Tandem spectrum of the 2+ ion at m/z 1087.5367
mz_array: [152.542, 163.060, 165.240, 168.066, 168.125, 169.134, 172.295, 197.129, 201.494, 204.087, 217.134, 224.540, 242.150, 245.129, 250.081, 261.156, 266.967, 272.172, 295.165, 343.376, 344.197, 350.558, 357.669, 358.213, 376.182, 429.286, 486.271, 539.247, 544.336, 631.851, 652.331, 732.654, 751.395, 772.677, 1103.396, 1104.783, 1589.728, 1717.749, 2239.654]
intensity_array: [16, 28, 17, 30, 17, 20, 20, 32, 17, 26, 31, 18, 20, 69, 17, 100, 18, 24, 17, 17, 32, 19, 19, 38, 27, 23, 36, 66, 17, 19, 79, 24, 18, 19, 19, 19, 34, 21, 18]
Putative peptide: VPFLQSGGNTMYQVLYDNK, 90%
Modifications: none | Elemental formula: C98H148N24O30S | Mass error: +3.4 ppm | Backbone bonds with an ion: 8 of 18 | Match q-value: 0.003
Matched peaks: 261.156 y2+; 376.182 y3+; 539.247 y4+; 652.331 y5+; 751.395 y6+; 1589.728 y14+; 197.129 b2+; 344.197 b3+; 169.134 a2+; 358.213 internal PFL; 486.271 internal PFLQ

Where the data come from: The protein sample was treated with trypsin for digestion. MS/MS acquired on Q Exactive.